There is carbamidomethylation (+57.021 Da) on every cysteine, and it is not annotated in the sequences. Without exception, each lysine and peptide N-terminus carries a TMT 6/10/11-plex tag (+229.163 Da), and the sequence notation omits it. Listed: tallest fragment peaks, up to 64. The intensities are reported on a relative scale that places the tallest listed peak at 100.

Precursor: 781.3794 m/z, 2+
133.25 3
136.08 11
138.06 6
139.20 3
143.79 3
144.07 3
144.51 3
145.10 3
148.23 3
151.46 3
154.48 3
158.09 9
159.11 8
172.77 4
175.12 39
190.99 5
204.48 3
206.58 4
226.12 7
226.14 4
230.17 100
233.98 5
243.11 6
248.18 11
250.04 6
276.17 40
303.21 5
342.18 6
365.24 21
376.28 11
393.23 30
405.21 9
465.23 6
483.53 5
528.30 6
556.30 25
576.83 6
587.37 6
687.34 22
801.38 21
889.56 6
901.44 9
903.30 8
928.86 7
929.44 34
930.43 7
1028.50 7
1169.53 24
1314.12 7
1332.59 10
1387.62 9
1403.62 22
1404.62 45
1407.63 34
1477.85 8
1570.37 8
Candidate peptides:
  YYMNQVEETR (very strong)
Elemental formula: C65[13C]4H105N16[15N]O22S
Calculated mass: 1560.7445 Da
Error: -0.2 ppm
Share of listed intensity explained: 58%
From protein: Thimet oligopeptidase (THOP1, P52888)
Residues: 339-348
Measured neutral mass: 1560.744 Da
Stretches of unproven order: none
Peak annotations: immonium Y at 136.08, y1-NH3 at 158.09, y1 at 175.12, whole tag at 230.17, internal NQ at 243.11, y2 at 276.17, internal NQV at 342.18, a1 at 365.24, b1 at 393.23, y3 at 405.21, a2 at 528.30, b2 at 556.30, b3 at 687.34, b4 at 801.38, a5 at 901.44, b5 at 929.44, b6 at 1028.50, y9 at 1169.53

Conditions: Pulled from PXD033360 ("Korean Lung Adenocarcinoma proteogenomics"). Source organism: Homo sapiens. The protein sample was treated with trypsin for digestion. Fragmentation by HCD; spectra measured on Q Exactive.